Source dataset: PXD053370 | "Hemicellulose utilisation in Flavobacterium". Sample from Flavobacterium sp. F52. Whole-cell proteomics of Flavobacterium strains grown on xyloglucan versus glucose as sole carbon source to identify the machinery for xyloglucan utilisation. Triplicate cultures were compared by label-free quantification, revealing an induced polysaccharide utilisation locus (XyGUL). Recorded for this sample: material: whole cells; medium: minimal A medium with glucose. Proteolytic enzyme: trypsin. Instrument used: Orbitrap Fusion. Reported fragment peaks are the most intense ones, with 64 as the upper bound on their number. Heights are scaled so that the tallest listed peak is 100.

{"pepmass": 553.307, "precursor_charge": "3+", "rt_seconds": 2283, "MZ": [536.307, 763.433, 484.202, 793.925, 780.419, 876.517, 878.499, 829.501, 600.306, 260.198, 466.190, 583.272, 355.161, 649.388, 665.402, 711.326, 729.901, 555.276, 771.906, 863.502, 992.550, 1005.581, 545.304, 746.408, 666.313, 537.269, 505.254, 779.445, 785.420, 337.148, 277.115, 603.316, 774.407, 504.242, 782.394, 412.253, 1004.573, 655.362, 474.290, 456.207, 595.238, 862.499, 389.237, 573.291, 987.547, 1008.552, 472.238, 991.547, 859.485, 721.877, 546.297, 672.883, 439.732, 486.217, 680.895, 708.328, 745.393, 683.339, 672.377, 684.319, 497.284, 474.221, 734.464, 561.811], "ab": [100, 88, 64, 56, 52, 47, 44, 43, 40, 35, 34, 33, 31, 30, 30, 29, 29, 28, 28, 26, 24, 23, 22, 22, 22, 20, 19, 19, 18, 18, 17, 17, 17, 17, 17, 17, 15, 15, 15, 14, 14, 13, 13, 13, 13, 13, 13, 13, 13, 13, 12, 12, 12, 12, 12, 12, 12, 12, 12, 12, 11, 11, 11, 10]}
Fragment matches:
536.307 y4
763.433 y6
876.517 y7
260.198 y2
649.388 y5
746.408 y6-NH3
505.254 b8(2+)
504.242 int NIFE
782.394 b6
389.237 y3
859.485 y7-NH3
439.732 b7-NH3(2+)
561.811 b9(2+)
Proposed peptide: SDLYFRLNIFEIK
Certainty: highly likely, 90%
Calculated mass: 1656.8875 Da | Cleavages seen: 6 of 12 | Residues the ladder does not order: S1-R6, I12-K13